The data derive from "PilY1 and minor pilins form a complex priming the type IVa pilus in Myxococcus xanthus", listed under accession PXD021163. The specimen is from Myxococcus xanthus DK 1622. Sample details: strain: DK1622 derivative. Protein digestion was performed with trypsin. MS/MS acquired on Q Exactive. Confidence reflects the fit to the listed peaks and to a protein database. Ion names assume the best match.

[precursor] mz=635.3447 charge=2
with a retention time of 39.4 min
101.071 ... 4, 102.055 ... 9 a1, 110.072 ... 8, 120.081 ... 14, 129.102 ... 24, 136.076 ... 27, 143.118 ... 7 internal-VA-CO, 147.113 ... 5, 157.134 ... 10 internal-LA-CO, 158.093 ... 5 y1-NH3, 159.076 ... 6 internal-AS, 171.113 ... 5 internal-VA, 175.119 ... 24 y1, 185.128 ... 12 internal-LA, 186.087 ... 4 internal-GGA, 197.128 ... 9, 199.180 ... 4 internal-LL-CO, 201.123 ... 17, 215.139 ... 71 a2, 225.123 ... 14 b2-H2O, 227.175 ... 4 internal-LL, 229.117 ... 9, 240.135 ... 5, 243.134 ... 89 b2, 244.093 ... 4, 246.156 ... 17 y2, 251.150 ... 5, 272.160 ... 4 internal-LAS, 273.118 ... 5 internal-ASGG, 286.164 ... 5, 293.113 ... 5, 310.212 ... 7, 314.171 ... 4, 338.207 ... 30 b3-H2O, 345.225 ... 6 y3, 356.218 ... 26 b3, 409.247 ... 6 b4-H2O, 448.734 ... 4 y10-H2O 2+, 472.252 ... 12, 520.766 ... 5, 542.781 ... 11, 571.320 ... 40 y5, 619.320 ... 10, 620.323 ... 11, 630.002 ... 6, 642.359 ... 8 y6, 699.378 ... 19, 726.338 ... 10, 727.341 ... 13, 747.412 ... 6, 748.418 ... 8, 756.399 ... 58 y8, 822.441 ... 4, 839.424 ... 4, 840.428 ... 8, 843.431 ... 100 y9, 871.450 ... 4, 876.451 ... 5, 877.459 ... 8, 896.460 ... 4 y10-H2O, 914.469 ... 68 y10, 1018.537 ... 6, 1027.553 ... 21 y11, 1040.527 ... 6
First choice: ELLASGGAPEVAR
Reliability: 0.99
Molecular formula: C54H92N16O19 | Theoretical neutral mass: 1268.6725 Da | Precursor mass error: +1.9 ppm | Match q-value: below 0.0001 | Source protein: Glucokinase (glcK, Q1CYA3) | Protein positions: 192-204 | Precursor neutral mass: 1268.675 Da | Residues the ladder does not order: E1-L2, P9-E10
Another precursor seems to contribute: DLYEKFPEAR/2 at m/z 634.32, with b2 229.117, y4 472.252, y5 619.320, y6 747.412, y7 876.451